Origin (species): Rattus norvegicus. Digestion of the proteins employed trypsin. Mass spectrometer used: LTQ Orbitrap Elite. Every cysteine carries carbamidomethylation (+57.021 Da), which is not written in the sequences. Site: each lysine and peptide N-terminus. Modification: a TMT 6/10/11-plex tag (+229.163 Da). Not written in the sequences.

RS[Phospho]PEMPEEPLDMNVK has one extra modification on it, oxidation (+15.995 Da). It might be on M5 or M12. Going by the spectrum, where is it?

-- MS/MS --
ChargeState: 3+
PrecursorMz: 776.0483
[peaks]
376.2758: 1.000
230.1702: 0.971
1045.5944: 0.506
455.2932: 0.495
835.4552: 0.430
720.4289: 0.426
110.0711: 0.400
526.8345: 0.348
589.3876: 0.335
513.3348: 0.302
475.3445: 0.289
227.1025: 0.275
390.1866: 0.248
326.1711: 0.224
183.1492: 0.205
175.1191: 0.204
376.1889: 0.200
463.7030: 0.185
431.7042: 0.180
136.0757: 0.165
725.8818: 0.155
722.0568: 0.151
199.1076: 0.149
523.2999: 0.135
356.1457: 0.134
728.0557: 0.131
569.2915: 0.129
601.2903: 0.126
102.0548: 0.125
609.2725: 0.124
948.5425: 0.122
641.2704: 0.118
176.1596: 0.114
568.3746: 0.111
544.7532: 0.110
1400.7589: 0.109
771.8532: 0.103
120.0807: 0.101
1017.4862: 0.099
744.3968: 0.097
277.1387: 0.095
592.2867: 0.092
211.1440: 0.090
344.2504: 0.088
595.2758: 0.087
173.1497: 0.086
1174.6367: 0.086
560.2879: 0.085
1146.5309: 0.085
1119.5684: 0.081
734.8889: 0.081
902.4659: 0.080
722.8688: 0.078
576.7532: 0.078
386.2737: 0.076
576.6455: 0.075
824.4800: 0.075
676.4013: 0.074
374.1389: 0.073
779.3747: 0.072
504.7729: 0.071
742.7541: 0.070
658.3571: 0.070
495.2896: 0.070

The residue carrying it is M5: RS[Phospho]PEM[Oxidation]PEEPLDMNVK. With the modification on M5 there is a fit to y4 at 720.4289, y5 at 835.4552 and y7 at 1045.5944; with it on M12 there is not.

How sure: secure
Fragment assignments:
mz,ion
376.28,y1
475.34,y2
589.39,y3
720.43,y4
835.46,y5
948.54,y6
1045.59,y7
523.30,y7++
1174.64,y8
386.27,b1
277.14,b2++
390.19,b4++
463.70,b5++
576.75,b7++
641.27,b8++
455.29,b2-H3PO4
592.29,b8-H3PO4++
183.15,PL-CO internal
199.11,PE-CO internal
211.14,PL internal
227.10,PE internal
326.17,PLD internal
356.15,PEE internal
374.14,PEM[Oxidation] internal
102.05,immonium E
230.17,tag ion